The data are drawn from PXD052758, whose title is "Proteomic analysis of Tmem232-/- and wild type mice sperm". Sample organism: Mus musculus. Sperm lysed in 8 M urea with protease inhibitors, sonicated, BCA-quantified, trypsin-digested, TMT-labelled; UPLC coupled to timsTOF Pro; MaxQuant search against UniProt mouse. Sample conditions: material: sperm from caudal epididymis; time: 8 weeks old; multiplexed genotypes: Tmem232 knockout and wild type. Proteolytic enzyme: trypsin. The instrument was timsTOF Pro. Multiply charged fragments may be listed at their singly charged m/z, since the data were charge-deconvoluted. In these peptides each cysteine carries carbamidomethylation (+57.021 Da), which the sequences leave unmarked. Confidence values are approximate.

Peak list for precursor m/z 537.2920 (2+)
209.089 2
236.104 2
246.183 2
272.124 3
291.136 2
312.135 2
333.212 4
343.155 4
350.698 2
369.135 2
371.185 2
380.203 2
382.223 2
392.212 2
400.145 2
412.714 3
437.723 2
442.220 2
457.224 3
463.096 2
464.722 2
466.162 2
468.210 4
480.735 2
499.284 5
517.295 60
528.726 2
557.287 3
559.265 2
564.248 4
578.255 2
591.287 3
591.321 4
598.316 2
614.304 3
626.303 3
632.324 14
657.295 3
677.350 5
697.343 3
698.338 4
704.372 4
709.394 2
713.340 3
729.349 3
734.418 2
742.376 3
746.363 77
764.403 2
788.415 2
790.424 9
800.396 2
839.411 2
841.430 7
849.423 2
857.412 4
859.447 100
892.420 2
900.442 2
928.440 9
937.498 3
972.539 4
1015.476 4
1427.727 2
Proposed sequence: TLLNDPSSVK, 99%
Modifications: none
Precursor error: -6.5 ppm
Protein match: Prominin-2 (Prom2, Q3UUY6)
Residues: 86-95
Taxon: Mus musculus
Order not shown by the fragments: P6-S7, V9-K10
Identified fragments:
209.089 2 ?
236.104 2 ?
246.183 2 y2
272.124 3 PSS internal
291.136 2 ?
312.135 2 ?
333.212 4 y3
343.155 4 ?
350.698 2 ?
369.135 2 ?
371.185 2 ?
380.203 2 ?
382.223 2 ?
392.212 2 ?
400.145 2 ?
412.714 3 ?
437.723 2 ?
442.220 2 ?
457.224 3 ?
463.096 2 ?
464.722 2 ?
466.162 2 ?
468.210 4 ?
480.735 2 ?
499.284 5 y5-H2O
517.295 60 y5
528.726 2 ?
557.287 3 b5
559.265 2 ?
564.248 4 ?
578.255 2 ?
591.287 3 ?
591.321 4 ?
598.316 2 ?
614.304 3 y6-H2O
626.303 3 ?
632.324 14 y6
657.295 3 ?
677.350 5 ?
697.343 3 ?
698.338 4 ?
704.372 4 ?
709.394 2 ?
713.340 3 ?
729.349 3 y7-NH3
734.418 2 ?
742.376 3 ?
746.363 77 y7
764.403 2 ?
788.415 2 ?
790.424 9 ?
800.396 2 ?
839.411 2 ?
841.430 7 y8-H2O
849.423 2 ?
857.412 4 ?
859.447 100 y8
892.420 2 ?
900.442 2 ?
928.440 9 ?
937.498 3 ?
972.539 4 y9
1015.476 4 ?
1427.727 2 ?